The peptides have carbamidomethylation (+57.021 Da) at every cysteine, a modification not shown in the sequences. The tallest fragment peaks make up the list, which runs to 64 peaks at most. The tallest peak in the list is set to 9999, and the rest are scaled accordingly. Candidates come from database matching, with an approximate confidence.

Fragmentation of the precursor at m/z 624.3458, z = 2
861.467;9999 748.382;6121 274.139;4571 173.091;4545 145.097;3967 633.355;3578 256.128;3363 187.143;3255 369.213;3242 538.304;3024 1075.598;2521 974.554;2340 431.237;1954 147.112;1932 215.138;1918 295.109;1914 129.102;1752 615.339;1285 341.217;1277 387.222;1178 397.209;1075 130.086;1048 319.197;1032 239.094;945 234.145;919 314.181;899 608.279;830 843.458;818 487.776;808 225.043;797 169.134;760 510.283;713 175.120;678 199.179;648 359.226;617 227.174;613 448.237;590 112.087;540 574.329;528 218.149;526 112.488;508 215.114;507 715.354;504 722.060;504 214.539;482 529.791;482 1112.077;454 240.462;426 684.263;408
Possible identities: {"TATIIDGKETAK": 0.99}
Theoretical neutral mass: 1246.6769 Da | Bond coverage: 9 of 11 | Protein match: Bifunctional protein FolD (folD, A0ABN3ZBN6) | Location: 2-13 | Protein's organism: Bacillus atrophaeus | Order not fixed by the main ion series: T1-A2, G7-K8
Peak identities:
147.112: y1
218.149: y2
319.197: y3
448.237: y4
633.355: y6
748.382: y7
861.467: y8
431.237: y8^2+
974.554: y9
487.776: y9^2+
1075.598: y10
538.304: y10^2+
173.091: b2
274.139: b3
387.222: b4
615.339: b6
129.102: y1-H2O
130.086: y1-NH3
843.458: y8-H2O
529.791: y10-NH3^2+
256.128: b3-H2O
369.213: b4-H2O
145.097: a2
359.226: a4
187.143: internal TI-CO
199.179: internal II-CO
215.138: internal TI
227.174: internal II

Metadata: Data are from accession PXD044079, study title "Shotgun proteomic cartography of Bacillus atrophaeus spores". Sample source (organism): Bacillus atrophaeus ATCC 9372. Recorded for this sample: strain: ATCC 9372; material: spores; extract: SDS-PAGE single band, trypsin digest. Proteins were subjected to digestion with trypsin. Recorded on Q Exactive HF.